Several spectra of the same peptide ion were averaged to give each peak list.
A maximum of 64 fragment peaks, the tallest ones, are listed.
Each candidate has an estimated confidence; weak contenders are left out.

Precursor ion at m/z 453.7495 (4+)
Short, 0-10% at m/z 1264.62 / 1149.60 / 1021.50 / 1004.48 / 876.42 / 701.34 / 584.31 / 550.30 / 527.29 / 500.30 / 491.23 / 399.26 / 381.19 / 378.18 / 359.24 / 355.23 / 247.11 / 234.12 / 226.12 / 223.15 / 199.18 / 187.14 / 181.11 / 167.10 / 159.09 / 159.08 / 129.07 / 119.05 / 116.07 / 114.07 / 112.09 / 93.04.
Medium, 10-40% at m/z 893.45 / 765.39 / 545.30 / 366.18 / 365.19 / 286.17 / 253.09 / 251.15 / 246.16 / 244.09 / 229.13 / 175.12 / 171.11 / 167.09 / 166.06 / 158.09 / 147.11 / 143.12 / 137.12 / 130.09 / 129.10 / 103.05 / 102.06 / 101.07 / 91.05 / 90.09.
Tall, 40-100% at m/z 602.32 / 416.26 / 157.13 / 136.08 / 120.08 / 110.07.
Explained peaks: immonium Q (101.07), immonium E (102.06), immonium H (110.07), immonium R-NH3 (112.09), immonium Y (136.08), int. GL-CO (143.12), a2 (157.13), y1-NH3 (158.09), int. GL (171.11), y1 (175.12), int. IH-CO (223.15), y2-NH3 (229.13), int. GEG (244.09), y2 (246.16), int. IH (251.15), int. HD (253.09), y3 (359.24), int. IHD (366.18), int. HDK (381.19), y4 (416.26), y5-H2O (527.29), y5 (545.30), y6-H2O (584.31), y6 (602.32), y12^2 (701.34), y7 (765.39), y8-NH3 (876.42), y8 (893.45), y9-NH3 (1004.48), y9 (1021.50), y10 (1149.60), y11 (1264.62)
Candidate: IAIIHDKQQYGEGLAR
Certainty: almost certain, 99%
Elemental formula: C80H130N24O24
Explained intensity: 62%
Bond coverage: 12 of 15
Protein: Leucine-specific-binding protein (livK, P04816)
Organism: Escherichia coli
Residues whose order the peaks leave open: I1-I4

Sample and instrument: The sample is from Escherichia coli. Fragmentation was done with HCD.